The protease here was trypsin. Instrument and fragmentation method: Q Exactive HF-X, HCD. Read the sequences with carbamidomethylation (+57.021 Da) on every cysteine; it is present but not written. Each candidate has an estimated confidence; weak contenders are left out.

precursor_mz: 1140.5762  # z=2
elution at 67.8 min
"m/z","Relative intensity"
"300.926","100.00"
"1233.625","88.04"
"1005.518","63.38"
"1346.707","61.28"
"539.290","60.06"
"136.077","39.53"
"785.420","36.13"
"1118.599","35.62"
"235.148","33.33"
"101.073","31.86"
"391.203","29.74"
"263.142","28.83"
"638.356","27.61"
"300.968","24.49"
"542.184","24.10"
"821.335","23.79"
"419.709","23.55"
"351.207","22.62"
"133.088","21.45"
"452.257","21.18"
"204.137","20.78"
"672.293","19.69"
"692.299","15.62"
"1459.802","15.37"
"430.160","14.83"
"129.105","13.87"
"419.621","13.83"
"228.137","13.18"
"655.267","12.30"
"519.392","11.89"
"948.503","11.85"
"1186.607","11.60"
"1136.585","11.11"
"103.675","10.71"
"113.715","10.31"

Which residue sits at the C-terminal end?
K = lysine.

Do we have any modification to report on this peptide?
Yes. On the peptide: deamidation on N10.

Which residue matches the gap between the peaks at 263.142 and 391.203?
Observed difference: 128.061. Matching residue: glutamine (Q). Residue mass: 128.059.

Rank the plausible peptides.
{"YVQGEDEILN[+0.9840]LGYFVSTFGK": 0.99}

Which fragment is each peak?
1233.625 y11, 1005.518 y9, 1346.707 y12, 539.290 y5, 136.077 immonium Y, 785.420 y7, 1118.599 y10, 235.148 a2, 101.073 immonium Q, 391.203 b3, 263.142 b2, 638.356 y6, 821.335 b7, 351.207 y3, 452.257 y4, 204.137 y2, 692.299 b6, 1459.802 y13, 430.160 int(QGED), 129.105 y1-18, 228.137 int(VQ), 948.503 y8

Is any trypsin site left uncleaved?
It has none.

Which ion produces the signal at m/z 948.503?
The signal at m/z 948.503 corresponds to y8, namely the last 8 residues (YFVSTFGK), charge 1+.

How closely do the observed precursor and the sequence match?
m/z calculated: 1140.5572. Resulting error: +16.7 ppm.

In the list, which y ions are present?
y2, y3, y4, y5, y6, y7, y8, y9, y10, y11, y12 and y13.